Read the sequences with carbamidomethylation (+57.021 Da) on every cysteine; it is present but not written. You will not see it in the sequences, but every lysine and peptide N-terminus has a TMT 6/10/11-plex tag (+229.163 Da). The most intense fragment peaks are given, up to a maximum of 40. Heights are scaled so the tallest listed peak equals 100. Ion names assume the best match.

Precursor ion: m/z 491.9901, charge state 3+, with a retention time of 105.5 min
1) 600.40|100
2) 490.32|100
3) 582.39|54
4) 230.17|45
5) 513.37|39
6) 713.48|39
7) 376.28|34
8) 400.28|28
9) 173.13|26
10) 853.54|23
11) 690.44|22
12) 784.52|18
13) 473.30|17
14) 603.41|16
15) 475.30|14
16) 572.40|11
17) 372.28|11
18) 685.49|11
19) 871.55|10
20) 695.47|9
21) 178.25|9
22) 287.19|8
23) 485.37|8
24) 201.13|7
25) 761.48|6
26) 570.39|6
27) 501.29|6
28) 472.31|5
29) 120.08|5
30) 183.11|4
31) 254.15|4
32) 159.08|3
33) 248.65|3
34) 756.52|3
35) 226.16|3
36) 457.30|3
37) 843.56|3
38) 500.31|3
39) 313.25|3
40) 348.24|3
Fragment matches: 159.08 [internal-AS]; 173.13 [internal-LS-28]; 183.11 [internal-LS-18]; 201.13 [internal-LS]; 230.17 [intact tag]; 287.19 [b1]; 372.28 [a2]; 376.28 [y1]; 400.28 [b2]; 472.31 [y2-18]; 473.30 [y2-17]; 485.37 [a3]; 490.32 [y2]; 513.37 [b3]; 572.40 [a4]; 582.39 [b4-18]; 600.40 [b4]; 603.41 [y3]; 685.49 [a5]; 690.44 [y4]; 695.47 [b5-18]; 713.48 [b5]; 756.52 [a6]; 761.48 [y5]; 784.52 [b6]; 843.56 [a7]; 853.54 [b7-18]; 871.55 [b7]
First choice: GLLSLASLNK
ID confidence: very strong
Modifications: only the fixed ones; Precursor error: +10.3 ppm; Backbone bonds with an ion: 9 of 9; Protein: Orn/Lys/Arg decarboxylase major region (Dhaf_0060, B8FY24); Position in protein: 369-378

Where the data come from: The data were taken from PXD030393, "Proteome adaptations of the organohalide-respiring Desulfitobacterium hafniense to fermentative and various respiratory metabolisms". Sample source (organism): Desulfitobacterium hafniense DCB-2. Recorded for this sample: strain: DCB-2; material: cells; extract: OFF-Gel peptide fraction; fraction: 12. The protein sample was treated with trypsin for digestion. How were the spectra acquired? On Orbitrap Fusion Lumos, using HCD.